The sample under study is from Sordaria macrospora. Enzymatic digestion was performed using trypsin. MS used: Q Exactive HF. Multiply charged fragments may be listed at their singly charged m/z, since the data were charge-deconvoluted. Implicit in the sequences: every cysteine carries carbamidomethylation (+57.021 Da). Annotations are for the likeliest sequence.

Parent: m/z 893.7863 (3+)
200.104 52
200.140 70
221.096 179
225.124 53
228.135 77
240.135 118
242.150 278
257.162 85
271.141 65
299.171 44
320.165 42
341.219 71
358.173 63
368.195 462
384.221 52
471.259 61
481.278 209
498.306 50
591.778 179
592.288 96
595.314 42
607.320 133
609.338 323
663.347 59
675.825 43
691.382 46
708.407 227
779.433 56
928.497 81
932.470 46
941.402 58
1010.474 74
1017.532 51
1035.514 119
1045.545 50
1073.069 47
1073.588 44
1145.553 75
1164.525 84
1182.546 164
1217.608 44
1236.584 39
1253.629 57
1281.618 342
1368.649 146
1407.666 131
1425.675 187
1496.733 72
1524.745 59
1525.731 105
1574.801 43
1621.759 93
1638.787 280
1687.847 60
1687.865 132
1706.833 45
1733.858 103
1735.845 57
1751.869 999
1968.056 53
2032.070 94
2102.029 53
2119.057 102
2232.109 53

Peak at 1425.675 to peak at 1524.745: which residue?
They sit 99.070 apart, and that matches valine (V) (residue mass 99.068).

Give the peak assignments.
internal AQ 200.104 | internal QV-CO 200.140 | y2 221.096 | b2-NH3 225.124 | internal QV 228.135 | internal PAA 240.135 | b2 242.150 | internal GVN 271.141 | internal QVA 299.171 | y3 320.165 | b3 341.219 | internal SGVN 358.173 | internal PAAQ 368.195 | internal PAAQL 481.278 | b10²⁺ 591.778 | b5 607.320 | internal PAAQLQ 609.338 | b12-H2O²⁺ 675.825 | y9 928.497 | b9 1035.514 | b10 1182.546 | a11 1253.629 | b11 1281.618 | b12 1368.649 | b13-H2O 1407.666 | b13 1425.675 | b14 1524.745 | b15-NH3 1621.759 | b15 1638.787 | b16-CH4SO 1687.865 | b16-H2O 1733.858 | b16 1751.869 | b20-NH3 2102.029 | b20 2119.057

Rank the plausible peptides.
LQVEHPTTEM(ox)VSGVNLPAAQLQVAM (prob. 99%)

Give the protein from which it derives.
Biotin carboxylase (SMACR_09567, A0A8S8ZG96), residues 376 to 400.

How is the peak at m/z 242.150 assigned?
That's b2 at m/z 242.150, in other words the first 2 residues (LQ), charge 1+.

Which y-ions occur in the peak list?
y2, y3 and y9.